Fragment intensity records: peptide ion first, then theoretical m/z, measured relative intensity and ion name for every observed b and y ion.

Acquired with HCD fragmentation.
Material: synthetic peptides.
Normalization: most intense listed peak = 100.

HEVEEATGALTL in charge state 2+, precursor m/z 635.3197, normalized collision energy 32
1) peak_mz = 132.1019 | int = 11 | label = y1
2) peak_mz = 233.1496 | int = 52 | label = y2
3) peak_mz = 267.1088 | int = 18 | label = b2
4) peak_mz = 366.1772 | int = 9 | label = b3
5) peak_mz = 398.6772 | int = 4 | label = b7 2+
6) peak_mz = 427.1880 | int = 8 | label = b8 2+
7) peak_mz = 462.7065 | int = 9 | label = b9 2+
8) peak_mz = 495.2198 | int = 5 | label = b4
9) peak_mz = 569.7724 | int = 15 | label = b11 2+
10) peak_mz = 624.2624 | int = 8 | label = b5
11) peak_mz = 695.2995 | int = 19 | label = b6
12) peak_mz = 796.3472 | int = 10 | label = b7
13) peak_mz = 853.3687 | int = 44 | label = b8
14) peak_mz = 924.4058 | int = 100 | label = b9
15) peak_mz = 1037.4899 | int = 27 | label = b10

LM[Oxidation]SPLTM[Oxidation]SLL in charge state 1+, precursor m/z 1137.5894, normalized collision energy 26
1) peak_mz = 261.1267 | int = 5 | label = b2
2) peak_mz = 348.1588 | int = 10 | label = b3
3) peak_mz = 445.2115 | int = 5 | label = b4
4) peak_mz = 479.2534 | int = 5 | label = y4
5) peak_mz = 558.2956 | int = 18 | label = b5
6) peak_mz = 580.3011 | int = 19 | label = y5
7) peak_mz = 659.3433 | int = 34 | label = b6
8) peak_mz = 790.4379 | int = 100 | label = y7
9) peak_mz = 806.3787 | int = 37 | label = b7
10) peak_mz = 877.4699 | int = 68 | label = y8
11) peak_mz = 893.4107 | int = 28 | label = b8
12) peak_mz = 1006.4948 | int = 56 | label = b9
13) peak_mz = 1024.5054 | int = 4 | label = y9

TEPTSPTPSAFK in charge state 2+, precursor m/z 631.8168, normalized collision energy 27
1) peak_mz = 147.1128 | int = 1 | label = y1
2) peak_mz = 231.0975 | int = 13 | label = b2
3) peak_mz = 294.1812 | int = 1 | label = y2
4) peak_mz = 328.1503 | int = 1 | label = b3
5) peak_mz = 365.2183 | int = 1 | label = y3
6) peak_mz = 374.2054 | int = 1 | label = y7 2+
7) peak_mz = 417.7214 | int = 1 | label = y8 2+
8) peak_mz = 429.1980 | int = 1 | label = b4
9) peak_mz = 452.2504 | int = 1 | label = y4
10) peak_mz = 468.2453 | int = 1 | label = y9 2+
11) peak_mz = 516.2300 | int = 1 | label = b5
12) peak_mz = 516.7717 | int = 100 | label = y10 2+
13) peak_mz = 549.3031 | int = 4 | label = y5
14) peak_mz = 581.2930 | int = 1 | label = y11 2+
15) peak_mz = 650.3508 | int = 1 | label = y6
16) peak_mz = 747.4036 | int = 16 | label = y7
17) peak_mz = 834.4356 | int = 16 | label = y8
18) peak_mz = 935.4833 | int = 7 | label = y9
19) peak_mz = 1032.5360 | int = 22 | label = y10
20) peak_mz = 1116.5208 | int = 1 | label = b11

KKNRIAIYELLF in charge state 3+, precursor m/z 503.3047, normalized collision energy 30
1) peak_mz = 129.1022 | int = 3 | label = b2 2+
2) peak_mz = 166.0863 | int = 55 | label = y1
3) peak_mz = 257.1972 | int = 1 | label = b2
4) peak_mz = 279.1703 | int = 8 | label = y2
5) peak_mz = 356.2348 | int = 1 | label = b6 2+
6) peak_mz = 412.7769 | int = 3 | label = b7 2+
7) peak_mz = 494.3085 | int = 5 | label = b8 2+
8) peak_mz = 527.3412 | int = 1 | label = b4
9) peak_mz = 558.8298 | int = 50 | label = b9 2+
10) peak_mz = 615.3719 | int = 100 | label = b10 2+
11) peak_mz = 640.4253 | int = 1 | label = b5
12) peak_mz = 671.9139 | int = 39 | label = b11 2+
13) peak_mz = 711.4624 | int = 1 | label = b6
14) peak_mz = 824.5465 | int = 3 | label = b7
15) peak_mz = 987.6098 | int = 1 | label = b8
16) peak_mz = 1116.6523 | int = 3 | label = b9
17) peak_mz = 1229.7365 | int = 2 | label = b10

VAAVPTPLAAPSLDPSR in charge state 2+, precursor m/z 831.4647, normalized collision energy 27
1) peak_mz = 171.1128 | int = 10 | label = b2
2) peak_mz = 242.1499 | int = 52 | label = b3
3) peak_mz = 341.2183 | int = 18 | label = b4
4) peak_mz = 359.2037 | int = 14 | label = y3
5) peak_mz = 438.2711 | int = 1 | label = b5
6) peak_mz = 474.2307 | int = 1 | label = y4
7) peak_mz = 539.3188 | int = 2 | label = b6
8) peak_mz = 562.3090 | int = 30 | label = y11 2+
9) peak_mz = 612.8328 | int = 2 | label = y12 2+
10) peak_mz = 661.3591 | int = 31 | label = y13 2+
11) peak_mz = 674.3468 | int = 1 | label = y6
12) peak_mz = 710.8934 | int = 6 | label = y14 2+
13) peak_mz = 771.3995 | int = 18 | label = y7
14) peak_mz = 820.4927 | int = 1 | label = b9
15) peak_mz = 842.4366 | int = 9 | label = y8
16) peak_mz = 891.5298 | int = 1 | label = b10
17) peak_mz = 913.4738 | int = 7 | label = y9
18) peak_mz = 1026.5579 | int = 2 | label = y10
19) peak_mz = 1123.6106 | int = 21 | label = y11
20) peak_mz = 1224.6583 | int = 4 | label = y12
21) peak_mz = 1303.7256 | int = 3 | label = b14
22) peak_mz = 1321.7111 | int = 100 | label = y13
23) peak_mz = 1420.7794 | int = 1 | label = y14
24) peak_mz = 1491.8165 | int = 1 | label = y15

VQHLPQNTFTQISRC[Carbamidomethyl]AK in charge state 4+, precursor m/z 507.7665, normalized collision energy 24
1) peak_mz = 147.1128 | int = 5 | label = y1
2) peak_mz = 218.1499 | int = 1 | label = y2
3) peak_mz = 228.1343 | int = 7 | label = b2
4) peak_mz = 288.1686 | int = 4 | label = b5 2+
5) peak_mz = 352.1979 | int = 28 | label = b6 2+
6) peak_mz = 365.1932 | int = 14 | label = b3
7) peak_mz = 370.8623 | int = 4 | label = y9 3+
8) peak_mz = 409.2194 | int = 12 | label = b7 2+
9) peak_mz = 431.7318 | int = 2 | label = y7 2+
10) peak_mz = 442.5592 | int = 1 | label = y11 3+
11) peak_mz = 459.7432 | int = 13 | label = b8 2+
12) peak_mz = 478.2773 | int = 23 | label = b4
13) peak_mz = 482.2556 | int = 37 | label = y8 2+
14) peak_mz = 517.5963 | int = 27 | label = y13 3+
15) peak_mz = 533.2775 | int = 2 | label = b9 2+
16) peak_mz = 555.2910 | int = 5 | label = y14 3+
17) peak_mz = 555.7899 | int = 90 | label = y9 2+
18) peak_mz = 575.3300 | int = 4 | label = b5
19) peak_mz = 600.9773 | int = 9 | label = y15 3+
20) peak_mz = 606.3137 | int = 63 | label = y10 2+
21) peak_mz = 621.3137 | int = 2 | label = y5
22) peak_mz = 643.6635 | int = 4 | label = y16 3+
23) peak_mz = 647.8306 | int = 6 | label = b11 2+
24) peak_mz = 663.3351 | int = 100 | label = y11 2+
25) peak_mz = 703.3886 | int = 9 | label = b6
26) peak_mz = 704.3726 | int = 6 | label = b12 2+
27) peak_mz = 727.3644 | int = 6 | label = y12 2+
28) peak_mz = 734.3978 | int = 2 | label = y6
29) peak_mz = 775.8908 | int = 6 | label = y13 2+
30) peak_mz = 817.4315 | int = 5 | label = b7
31) peak_mz = 832.4329 | int = 4 | label = y14 2+

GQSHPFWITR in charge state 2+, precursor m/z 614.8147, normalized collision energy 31
1) peak_mz = 175.1190 | int = 7 | label = y1
2) peak_mz = 186.0873 | int = 6 | label = b2
3) peak_mz = 273.1194 | int = 2 | label = b3
4) peak_mz = 276.1666 | int = 3 | label = y2
5) peak_mz = 389.2507 | int = 3 | label = y3
6) peak_mz = 410.1783 | int = 12 | label = b4
7) peak_mz = 410.2292 | int = 2 | label = y6 2+
8) peak_mz = 478.7587 | int = 8 | label = y7 2+
9) peak_mz = 507.2310 | int = 1 | label = b5
10) peak_mz = 522.2747 | int = 6 | label = y8 2+
11) peak_mz = 575.3300 | int = 5 | label = y4
12) peak_mz = 586.3040 | int = 1 | label = y9 2+
13) peak_mz = 654.2994 | int = 1 | label = b6
14) peak_mz = 722.3984 | int = 5 | label = y5
15) peak_mz = 819.4512 | int = 100 | label = y6
16) peak_mz = 840.3787 | int = 2 | label = b7
17) peak_mz = 953.4628 | int = 2 | label = b8
18) peak_mz = 956.5101 | int = 6 | label = y7
19) peak_mz = 1043.5421 | int = 12 | label = y8
20) peak_mz = 1054.5105 | int = 2 | label = b9

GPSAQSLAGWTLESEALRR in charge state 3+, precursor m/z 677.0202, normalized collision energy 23
1) peak_mz = 155.0815 | int = 10 | label = b2
2) peak_mz = 175.1190 | int = 4 | label = y1
3) peak_mz = 242.1135 | int = 10 | label = b3
4) peak_mz = 258.1743 | int = 3 | label = y4 2+
5) peak_mz = 313.1506 | int = 24 | label = b4
6) peak_mz = 430.7329 | int = 4 | label = y7 2+
7) peak_mz = 441.2092 | int = 15 | label = b5
8) peak_mz = 528.2413 | int = 3 | label = b6
9) peak_mz = 641.3253 | int = 4 | label = b7
10) peak_mz = 659.3491 | int = 27 | label = y11 2+
11) peak_mz = 694.8677 | int = 29 | label = y12 2+
12) peak_mz = 751.4097 | int = 24 | label = y13 2+
13) peak_mz = 794.9257 | int = 78 | label = y14 2+
14) peak_mz = 858.9550 | int = 100 | label = y15 2+
15) peak_mz = 894.4736 | int = 26 | label = y16 2+
16) peak_mz = 937.9896 | int = 31 | label = y17 2+

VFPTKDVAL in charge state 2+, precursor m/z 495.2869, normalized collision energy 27
1) peak_mz = 132.1019 | int = 9 | label = y1
2) peak_mz = 203.1390 | int = 4 | label = y2
3) peak_mz = 247.1441 | int = 25 | label = b2
4) peak_mz = 372.2185 | int = 100 | label = y7 2+
5) peak_mz = 445.7527 | int = 6 | label = y8 2+
6) peak_mz = 545.3293 | int = 6 | label = y5
7) peak_mz = 646.3770 | int = 8 | label = y6
8) peak_mz = 688.3665 | int = 1 | label = b6
9) peak_mz = 743.4298 | int = 94 | label = y7
10) peak_mz = 787.4349 | int = 1 | label = b7
11) peak_mz = 858.4720 | int = 2 | label = b8
12) peak_mz = 890.4982 | int = 2 | label = y8

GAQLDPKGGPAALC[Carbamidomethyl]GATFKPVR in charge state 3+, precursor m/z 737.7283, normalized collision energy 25
1) peak_mz = 129.0659 | int = 4 | label = b2
2) peak_mz = 175.1190 | int = 8 | label = y1
3) peak_mz = 257.1244 | int = 26 | label = b3
4) peak_mz = 323.7054 | int = 2 | label = y5 2+
5) peak_mz = 370.2085 | int = 10 | label = b4
6) peak_mz = 371.2401 | int = 17 | label = y3
7) peak_mz = 374.2292 | int = 6 | label = y6 2+
8) peak_mz = 409.7478 | int = 5 | label = y7 2+
9) peak_mz = 438.2585 | int = 11 | label = y8 2+
10) peak_mz = 485.2354 | int = 25 | label = b5
11) peak_mz = 496.7616 | int = 8 | label = b11 2+
12) peak_mz = 499.3351 | int = 9 | label = y4
13) peak_mz = 518.2739 | int = 28 | label = y9 2+
14) peak_mz = 532.2802 | int = 24 | label = b12 2+
15) peak_mz = 574.8159 | int = 16 | label = y10 2+
16) peak_mz = 582.2882 | int = 2 | label = b6
17) peak_mz = 588.8222 | int = 8 | label = b13 2+
18) peak_mz = 610.3344 | int = 4 | label = y11 2+
19) peak_mz = 646.4035 | int = 12 | label = y5
20) peak_mz = 668.8375 | int = 5 | label = b14 2+
21) peak_mz = 694.3794 | int = 6 | label = y13 2+
22) peak_mz = 697.3483 | int = 5 | label = b15 2+
23) peak_mz = 722.8901 | int = 3 | label = y14 2+
24) peak_mz = 732.8668 | int = 5 | label = b16 2+
25) peak_mz = 747.4512 | int = 16 | label = y6
26) peak_mz = 751.4008 | int = 11 | label = y15 2+
27) peak_mz = 783.3907 | int = 2 | label = b17 2+
28) peak_mz = 815.4483 | int = 3 | label = y16 2+
29) peak_mz = 818.4883 | int = 6 | label = y7
30) peak_mz = 824.4261 | int = 5 | label = b9
31) peak_mz = 863.9747 | int = 100 | label = y17 2+
32) peak_mz = 875.5098 | int = 28 | label = y8
33) peak_mz = 920.9724 | int = 2 | label = b19 2+
34) peak_mz = 921.4789 | int = 18 | label = b10
35) peak_mz = 921.4882 | int = 18 | label = y18 2+
36) peak_mz = 978.0302 | int = 8 | label = y19 2+
37) peak_mz = 992.5160 | int = 5 | label = b11
38) peak_mz = 1019.0330 | int = 4 | label = b21 2+
39) peak_mz = 1035.5404 | int = 21 | label = y9
40) peak_mz = 1063.5531 | int = 17 | label = b12
41) peak_mz = 1148.6245 | int = 4 | label = y10
42) peak_mz = 1176.6372 | int = 10 | label = b13

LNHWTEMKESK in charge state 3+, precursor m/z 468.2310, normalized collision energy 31
1) peak_mz = 147.1128 | int = 78 | label = y1
2) peak_mz = 228.1343 | int = 35 | label = b2
3) peak_mz = 234.1448 | int = 84 | label = y2
4) peak_mz = 311.6651 | int = 70 | label = y5 2+
5) peak_mz = 363.1874 | int = 27 | label = y3
6) peak_mz = 365.1932 | int = 43 | label = b3
7) peak_mz = 426.7102 | int = 29 | label = y7 2+
8) peak_mz = 491.2824 | int = 39 | label = y4
9) peak_mz = 519.7499 | int = 23 | label = y8 2+
10) peak_mz = 588.2793 | int = 100 | label = y9 2+
11) peak_mz = 622.3229 | int = 39 | label = y5
12) peak_mz = 645.3008 | int = 51 | label = y10 2+
13) peak_mz = 652.3202 | int = 28 | label = b5
14) peak_mz = 751.3655 | int = 31 | label = y6
15) peak_mz = 852.4131 | int = 30 | label = y7
16) peak_mz = 1038.4924 | int = 29 | label = y8

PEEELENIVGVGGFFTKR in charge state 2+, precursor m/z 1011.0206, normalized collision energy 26
1) peak_mz = 175.1190 | int = 23 | label = y1
2) peak_mz = 227.1026 | int = 20 | label = b2
3) peak_mz = 356.1452 | int = 22 | label = b3
4) peak_mz = 404.2616 | int = 9 | label = y3
5) peak_mz = 485.1878 | int = 27 | label = b4
6) peak_mz = 551.3300 | int = 11 | label = y4
7) peak_mz = 598.2719 | int = 25 | label = b5
8) peak_mz = 727.3145 | int = 32 | label = b6
9) peak_mz = 755.4199 | int = 29 | label = y6
10) peak_mz = 812.4413 | int = 82 | label = y7
11) peak_mz = 833.4516 | int = 10 | label = y15 2+
12) peak_mz = 841.3574 | int = 23 | label = b7
13) peak_mz = 897.9729 | int = 18 | label = y16 2+
14) peak_mz = 954.4415 | int = 40 | label = b8
15) peak_mz = 968.5312 | int = 100 | label = y9
16) peak_mz = 1053.5099 | int = 26 | label = b9
17) peak_mz = 1067.5996 | int = 84 | label = y10
18) peak_mz = 1110.5314 | int = 15 | label = b10
19) peak_mz = 1180.6837 | int = 12 | label = y11
20) peak_mz = 1209.5997 | int = 20 | label = b11
21) peak_mz = 1294.7267 | int = 30 | label = y12
22) peak_mz = 1423.7692 | int = 26 | label = y13